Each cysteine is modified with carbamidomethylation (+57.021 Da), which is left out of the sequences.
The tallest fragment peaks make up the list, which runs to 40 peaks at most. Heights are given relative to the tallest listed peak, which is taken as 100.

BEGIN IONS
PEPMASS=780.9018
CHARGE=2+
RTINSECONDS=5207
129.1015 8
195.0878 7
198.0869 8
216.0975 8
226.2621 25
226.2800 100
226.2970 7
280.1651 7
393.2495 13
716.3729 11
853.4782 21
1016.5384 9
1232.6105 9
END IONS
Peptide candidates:
  QSLDTYPTVYVFK (prob. 0.90)
Chemical formula: C74H109N15O22
Precursor error: +1.2 ppm
Share of listed intensity explained: 33%
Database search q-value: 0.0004
Protein: Ribosome assembly factor mrt4 (CHLRE_06g261700v5, A0A2K3DMS1)
Residues: 32-44
Observed mass: 1559.789 Da
What each peak is: 393.2495 y3 | 853.4782 y7 | 1016.5384 y8 | 1232.6105 y10 | 216.0975 b2 | 129.1015 y1-H2O | 198.0869 b2-H2O

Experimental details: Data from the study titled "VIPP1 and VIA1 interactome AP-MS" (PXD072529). The study's record names Synechocystis sp. PCC 6803 and Chlamydomonas reinhardtii. Sample details: extract: co-immunoprecipitation eluate, in-gel trypsin digest. The digesting enzyme was trypsin. Fragmentation = HCD.